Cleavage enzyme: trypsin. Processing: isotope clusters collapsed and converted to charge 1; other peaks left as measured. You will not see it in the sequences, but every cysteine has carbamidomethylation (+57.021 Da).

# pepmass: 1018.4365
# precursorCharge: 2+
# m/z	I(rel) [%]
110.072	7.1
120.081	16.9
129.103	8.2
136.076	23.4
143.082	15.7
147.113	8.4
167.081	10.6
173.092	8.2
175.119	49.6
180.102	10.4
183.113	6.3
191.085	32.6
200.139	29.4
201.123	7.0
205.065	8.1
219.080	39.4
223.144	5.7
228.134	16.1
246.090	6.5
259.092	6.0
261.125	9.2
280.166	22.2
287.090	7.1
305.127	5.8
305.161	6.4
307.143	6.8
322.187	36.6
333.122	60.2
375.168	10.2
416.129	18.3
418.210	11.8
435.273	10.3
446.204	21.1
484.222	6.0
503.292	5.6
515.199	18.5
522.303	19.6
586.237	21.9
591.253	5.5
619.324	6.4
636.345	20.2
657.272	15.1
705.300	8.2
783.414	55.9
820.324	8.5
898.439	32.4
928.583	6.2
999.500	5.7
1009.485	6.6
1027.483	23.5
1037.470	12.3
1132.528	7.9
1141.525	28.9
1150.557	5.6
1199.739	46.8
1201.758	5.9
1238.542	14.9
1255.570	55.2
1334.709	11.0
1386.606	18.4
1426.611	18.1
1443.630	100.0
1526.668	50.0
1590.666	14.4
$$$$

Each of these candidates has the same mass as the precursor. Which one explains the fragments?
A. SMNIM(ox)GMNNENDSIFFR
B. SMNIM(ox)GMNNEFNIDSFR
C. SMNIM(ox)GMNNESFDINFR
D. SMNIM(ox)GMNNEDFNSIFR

Answer: D, SMNIM(ox)GMNNEDFNSIFR. Tally of matched b and y ions: 12 for A, 12 for B, 12 for C and 16 for D.

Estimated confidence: very strong, 99%
Peak identities:
* 120.081 = imm(F)
* 175.119 = y1+
* 183.113 = int. SI-H2O
* 191.085 = a2+
* 200.139 = int. NI-CO
* 201.123 = int. SI
* 205.065 = int. M(ox)G
* 219.080 = b2+
* 228.134 = int. NI
* 246.090 = int. MN
* 261.125 = int. IM(ox)
* 305.127 = a3+
* 305.161 = y2-NH3+
* 322.187 = y2+
* 333.122 = b3+
* 375.168 = int. NIM(ox)
* 418.210 = a4+
* 435.273 = y3+
* 446.204 = b4+
* 522.303 = y4+
* 619.324 = y5-NH3+
* 636.345 = y5+
* 783.414 = y6+
* 898.439 = y7+
* 1027.483 = y8+
* 1141.525 = y9+
* 1238.542 = y10-NH3+
* 1255.570 = y10+
* 1386.606 = y11+
* 1426.611 = y12-NH3+
* 1443.630 = y12+
* 1526.668 = y13-CH4SO+
* 1590.666 = y13+